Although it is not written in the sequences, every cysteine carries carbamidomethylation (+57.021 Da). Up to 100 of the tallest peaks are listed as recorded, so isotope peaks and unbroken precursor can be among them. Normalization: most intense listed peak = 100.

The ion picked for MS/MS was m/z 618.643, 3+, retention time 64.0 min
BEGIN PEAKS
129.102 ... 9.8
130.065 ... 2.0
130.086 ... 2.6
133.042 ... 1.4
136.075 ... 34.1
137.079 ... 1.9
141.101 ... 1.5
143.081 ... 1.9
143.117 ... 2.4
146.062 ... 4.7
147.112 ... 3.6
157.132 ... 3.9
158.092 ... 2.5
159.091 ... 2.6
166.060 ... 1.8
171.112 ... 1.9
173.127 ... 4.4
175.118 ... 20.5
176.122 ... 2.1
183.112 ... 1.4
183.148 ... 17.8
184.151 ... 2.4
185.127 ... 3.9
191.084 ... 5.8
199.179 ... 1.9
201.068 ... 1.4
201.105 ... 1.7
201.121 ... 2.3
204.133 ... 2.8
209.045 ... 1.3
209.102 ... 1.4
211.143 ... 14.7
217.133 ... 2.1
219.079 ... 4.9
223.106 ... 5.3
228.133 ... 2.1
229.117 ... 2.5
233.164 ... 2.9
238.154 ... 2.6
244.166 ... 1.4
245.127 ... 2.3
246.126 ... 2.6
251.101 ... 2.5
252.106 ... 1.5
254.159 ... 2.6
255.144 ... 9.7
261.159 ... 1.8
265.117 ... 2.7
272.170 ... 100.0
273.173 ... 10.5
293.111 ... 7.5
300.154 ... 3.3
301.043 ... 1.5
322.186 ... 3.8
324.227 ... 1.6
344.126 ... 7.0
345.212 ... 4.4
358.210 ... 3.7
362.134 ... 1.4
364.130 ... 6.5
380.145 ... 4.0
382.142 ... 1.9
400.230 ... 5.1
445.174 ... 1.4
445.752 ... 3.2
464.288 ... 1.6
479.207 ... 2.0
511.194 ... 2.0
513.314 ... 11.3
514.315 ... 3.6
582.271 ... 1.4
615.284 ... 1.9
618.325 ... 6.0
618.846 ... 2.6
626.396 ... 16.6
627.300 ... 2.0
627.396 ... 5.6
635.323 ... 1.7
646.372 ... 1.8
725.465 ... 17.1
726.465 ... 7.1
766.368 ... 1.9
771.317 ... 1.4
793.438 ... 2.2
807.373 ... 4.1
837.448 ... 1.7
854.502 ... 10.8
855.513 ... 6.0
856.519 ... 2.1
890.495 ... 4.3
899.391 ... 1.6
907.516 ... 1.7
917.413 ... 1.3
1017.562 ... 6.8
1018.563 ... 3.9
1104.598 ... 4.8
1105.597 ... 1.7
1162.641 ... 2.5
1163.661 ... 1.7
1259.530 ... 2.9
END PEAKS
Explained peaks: 175.118 = y1 +R; 272.170 = y2 +P; 615.284 = y5 +PMD; 211.143 = b2 +LP; 324.227 = b3 +I; 158.092 = y1-NH3; 254.159 = y2-H2O; 255.144 = y2-NH3; 183.148 = a2; 300.154 = TTP internal; 344.126 = PMD internal; 358.210 = PIF internal; 445.174 = TPMD internal; 176.122 = y1+i; 184.151 = a2+i; 273.173 = y2+i
ID: LPIFLDNHSTTPMDPR - fairly confident, 90%
Modified residues: none
Elemental formula: C82H128N22O25S
Monoisotopic mass: 1852.9142 Da
Taxon: Nitrospira moscoviensis
Order not shown by the fragments: L1-P2, F4-T11, P12-D14
Looks chimeric with: MSYEVLLQPR, 2+, precursor 618.32. Ions: 219.079 = b2; 382.142 = b3; 400.230 = y3; 513.314 = y4; 626.396 = y5; 725.465 = y6; 854.502 = y7; 1017.562 = y8; 1104.598 = y9

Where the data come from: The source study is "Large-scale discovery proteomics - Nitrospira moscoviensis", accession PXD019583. Taxon: Nitrospira moscoviensis. Proteolytic enzyme: trypsin. Data were collected on Q Exactive.